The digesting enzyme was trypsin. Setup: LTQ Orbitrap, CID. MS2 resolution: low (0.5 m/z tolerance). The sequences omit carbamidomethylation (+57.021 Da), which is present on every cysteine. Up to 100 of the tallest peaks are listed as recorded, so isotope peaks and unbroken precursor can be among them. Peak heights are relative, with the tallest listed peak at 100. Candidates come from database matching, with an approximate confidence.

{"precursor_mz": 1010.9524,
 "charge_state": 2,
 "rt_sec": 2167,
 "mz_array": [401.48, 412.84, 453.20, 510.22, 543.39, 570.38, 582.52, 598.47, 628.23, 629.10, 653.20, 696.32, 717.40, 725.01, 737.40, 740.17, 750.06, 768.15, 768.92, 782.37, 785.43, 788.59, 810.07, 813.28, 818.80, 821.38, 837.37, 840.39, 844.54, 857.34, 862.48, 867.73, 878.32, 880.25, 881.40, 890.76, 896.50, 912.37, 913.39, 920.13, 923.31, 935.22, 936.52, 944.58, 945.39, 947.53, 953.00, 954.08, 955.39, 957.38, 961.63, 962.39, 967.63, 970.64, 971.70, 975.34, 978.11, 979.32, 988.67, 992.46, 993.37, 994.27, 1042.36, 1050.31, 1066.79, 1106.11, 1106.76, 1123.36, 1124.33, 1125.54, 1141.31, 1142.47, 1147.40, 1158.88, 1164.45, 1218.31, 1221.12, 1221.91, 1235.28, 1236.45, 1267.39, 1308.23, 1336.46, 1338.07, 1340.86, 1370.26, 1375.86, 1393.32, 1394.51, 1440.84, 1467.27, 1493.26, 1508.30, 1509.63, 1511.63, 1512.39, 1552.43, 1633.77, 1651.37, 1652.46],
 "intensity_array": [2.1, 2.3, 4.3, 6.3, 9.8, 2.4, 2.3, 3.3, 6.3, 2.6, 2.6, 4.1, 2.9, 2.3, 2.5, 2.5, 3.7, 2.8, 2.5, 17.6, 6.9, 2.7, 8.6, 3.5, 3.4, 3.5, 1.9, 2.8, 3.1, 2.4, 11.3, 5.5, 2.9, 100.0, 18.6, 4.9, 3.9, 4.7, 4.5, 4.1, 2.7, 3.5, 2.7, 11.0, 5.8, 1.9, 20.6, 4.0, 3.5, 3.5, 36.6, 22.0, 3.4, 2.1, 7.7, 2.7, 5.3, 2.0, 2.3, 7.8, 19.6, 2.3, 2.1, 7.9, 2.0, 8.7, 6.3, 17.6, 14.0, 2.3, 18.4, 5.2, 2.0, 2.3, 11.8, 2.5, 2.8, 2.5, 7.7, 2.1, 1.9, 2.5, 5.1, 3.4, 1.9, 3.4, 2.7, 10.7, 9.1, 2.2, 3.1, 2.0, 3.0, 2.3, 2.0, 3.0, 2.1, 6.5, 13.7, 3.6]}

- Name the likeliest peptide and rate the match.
  LGVDQDGTANGLPSGEGT[Phospho]PR (confidence 99%)

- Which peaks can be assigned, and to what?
  - 453.20: y3
- 510.22: y4
- 628.23: b6
- 629.10: b6 M+1
- 696.32: y6
- 768.15: b8-18
- 782.37: y8-98
- 840.39: b9-17
- 857.34: b9
- 880.25: y8
- 881.40: y8 M+1
- 961.63: prec-98(2+)
- 975.34: y9-18
- 993.37: y9
- 994.27: y9 M+1
- 1050.31: y10
- 1123.36: b12-18
- 1124.33: b12-18 M+1
- 1141.31: b12
- 1142.47: b12 M+1
- 1147.40: y11-17
- 1164.45: y11
- 1336.46: y13
- 1393.32: y14
- 1394.51: y14 M+1
- 1511.63: b16

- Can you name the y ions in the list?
  y3, y4, y6, y8, y9, y10, y11, y13 and y14.